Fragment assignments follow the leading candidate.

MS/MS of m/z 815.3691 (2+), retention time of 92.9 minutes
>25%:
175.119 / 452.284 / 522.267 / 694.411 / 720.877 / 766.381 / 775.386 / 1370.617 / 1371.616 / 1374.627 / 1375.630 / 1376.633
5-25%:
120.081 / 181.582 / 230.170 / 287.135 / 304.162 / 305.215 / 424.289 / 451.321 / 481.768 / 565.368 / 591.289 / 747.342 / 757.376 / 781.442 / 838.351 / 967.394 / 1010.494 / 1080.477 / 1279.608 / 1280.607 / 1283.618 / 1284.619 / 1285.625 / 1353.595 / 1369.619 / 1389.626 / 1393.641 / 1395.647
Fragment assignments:
ion	m/z
parent-H3PO4^2	766.381
y1	175.119
b1	452.284
y4	522.267
b3	694.411
y7-H3PO4	838.351
b2	565.368
a1	424.289
F immonium	120.081
b4	781.442
y9-H3PO4	1080.477
tag ion	305.215
y5-H3PO4	591.289
y8-H3PO4	967.394
y2	304.162
b6-H3PO4	1010.494
y2-NH3	287.135
Possible identities:
1. [+304.2071]-FIESC[+57.0215]S[+79.9663]AFER: 0.99
Modifications: a TMTpro tag on the N-terminus, carbamidomethylation on C5 and phosphorylation on S6; Precursor mass error: +0.4 ppm; Explained intensity: 45%; Cleavages seen: 7 of 9; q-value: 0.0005; Taxon: Plasmodium falciparum; Observed mass: 1628.724 Da; Order not fixed by the main ion series: C5-S6, A7-F8

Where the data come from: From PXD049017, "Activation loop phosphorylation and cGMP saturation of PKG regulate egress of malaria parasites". Taxon: Plasmodium falciparum 3D7. Experimental condition: strain: 3D7; material: schizonts; treatment: compound 2 for 2 h then washout for 15 min; extract: phosphopeptides (SMOAC TiO2 and Fe-NTA), high pH reversed-phase fraction; tmt mix: PKG-GFP control, pkg T695A and pkg T695E lines (rapamycin treated), 3 biological x 2 technical replicates; fraction: 4. The protease here was trypsin. Instrument = Orbitrap Eclipse; fragmentation = HCD.